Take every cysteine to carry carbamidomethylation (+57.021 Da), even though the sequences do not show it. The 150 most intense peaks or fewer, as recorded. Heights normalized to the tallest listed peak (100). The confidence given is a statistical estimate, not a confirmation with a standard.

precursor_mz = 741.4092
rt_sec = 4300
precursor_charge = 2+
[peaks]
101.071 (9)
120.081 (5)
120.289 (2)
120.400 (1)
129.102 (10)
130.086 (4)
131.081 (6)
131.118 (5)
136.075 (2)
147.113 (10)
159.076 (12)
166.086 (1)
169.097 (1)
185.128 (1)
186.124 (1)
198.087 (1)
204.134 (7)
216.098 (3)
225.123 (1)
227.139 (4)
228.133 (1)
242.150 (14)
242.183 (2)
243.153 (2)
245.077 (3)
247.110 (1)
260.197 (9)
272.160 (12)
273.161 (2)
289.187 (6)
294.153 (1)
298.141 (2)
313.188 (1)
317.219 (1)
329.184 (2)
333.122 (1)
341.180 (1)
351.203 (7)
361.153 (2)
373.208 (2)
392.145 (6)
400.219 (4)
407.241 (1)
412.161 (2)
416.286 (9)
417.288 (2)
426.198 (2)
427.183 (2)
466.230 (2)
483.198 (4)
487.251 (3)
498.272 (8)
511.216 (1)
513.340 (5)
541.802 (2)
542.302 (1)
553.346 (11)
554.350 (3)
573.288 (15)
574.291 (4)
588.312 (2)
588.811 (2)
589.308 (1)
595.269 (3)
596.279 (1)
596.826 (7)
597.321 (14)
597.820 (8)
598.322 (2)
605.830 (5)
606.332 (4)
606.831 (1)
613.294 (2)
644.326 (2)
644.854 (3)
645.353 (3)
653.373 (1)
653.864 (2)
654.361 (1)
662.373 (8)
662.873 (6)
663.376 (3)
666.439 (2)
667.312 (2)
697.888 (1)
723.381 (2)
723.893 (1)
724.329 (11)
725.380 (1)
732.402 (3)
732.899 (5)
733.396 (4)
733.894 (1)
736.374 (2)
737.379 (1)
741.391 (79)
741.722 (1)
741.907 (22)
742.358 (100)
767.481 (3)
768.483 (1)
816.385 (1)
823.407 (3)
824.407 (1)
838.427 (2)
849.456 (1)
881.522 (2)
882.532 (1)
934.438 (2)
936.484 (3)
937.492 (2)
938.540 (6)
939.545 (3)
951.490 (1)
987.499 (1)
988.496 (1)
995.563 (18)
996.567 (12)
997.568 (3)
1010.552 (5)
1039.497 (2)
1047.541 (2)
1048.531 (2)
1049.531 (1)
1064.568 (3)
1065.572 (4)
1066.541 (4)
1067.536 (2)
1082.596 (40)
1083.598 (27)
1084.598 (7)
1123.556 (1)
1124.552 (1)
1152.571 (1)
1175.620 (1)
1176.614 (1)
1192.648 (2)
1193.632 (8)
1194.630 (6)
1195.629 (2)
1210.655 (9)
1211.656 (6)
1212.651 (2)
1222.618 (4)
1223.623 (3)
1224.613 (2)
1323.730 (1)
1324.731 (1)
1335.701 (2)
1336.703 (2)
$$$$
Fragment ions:
mz,ion
147.113,y1
260.197,y2
416.286,y4
553.346,y5
767.481,y7
881.522,y8
938.540,y9
995.563,y10
1082.596,y11
541.802,y11++
1210.655,y12
605.830,y12++
1323.730,y13
662.373,y13++
697.888,y14++
159.076,b2
272.160,b3
400.219,b4
487.251,b5
816.385,b9
1123.556,b12
1222.618,b13
1335.701,b14
129.102,y1-H2O
130.086,y1-NH3
1065.572,y11-NH3
1192.648,y12-H2O
1193.632,y12-NH3
596.826,y12-H2O++
597.321,y12-NH3++
653.373,y13-H2O++
653.864,y13-NH3++
131.081,a2
1194.630,a13
732.402,precursor-H2O++
732.899,precursor-NH3++
185.128,int(AL)
198.087,int(QS-H2O)
216.098,int(QS)
242.150,int(LQ)
313.188,int(ALQ)
329.184,int(LQS)
407.241,int(LHGV)
101.071,immonium Q
243.153,int(LQ) M+1
273.161,b3 M+1
417.288,y4 M+1
542.302,y11++ M+1
554.350,y5 M+1
597.820,y12-NH3++ M+1
598.322,y12-NH3++ M+2
606.332,y12++ M+1
606.831,y12++ M+2
654.361,y13-NH3++ M+1
662.873,y13++ M+1
663.376,y13++ M+2
733.396,precursor-NH3++ M+1
733.894,precursor-NH3++ M+2
768.483,y7 M+1
882.532,y8 M+1
939.545,y9 M+1
996.567,y10 M+1
997.568,y10 M+2
1083.598,y11 M+1
1084.598,y11 M+2
1124.552,b12 M+1
1195.629,a13 M+1
1211.656,y12 M+1
1212.651,y12 M+2
1223.623,b13 M+1
1324.731,y13 M+1
1336.703,b14 M+1
Leading candidate: SALQSGGNTLHGVLK (0.50); alternatively SALQSGGNTIHGVLK (0.50)
I/L variants: identical fragment masses.

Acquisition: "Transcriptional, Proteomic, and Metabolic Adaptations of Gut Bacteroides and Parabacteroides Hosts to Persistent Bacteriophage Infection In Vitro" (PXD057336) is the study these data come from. The protease here was trypsin. The measurements used Orbitrap Exploris 480 as the mass spectrometer and HCD for fragmentation.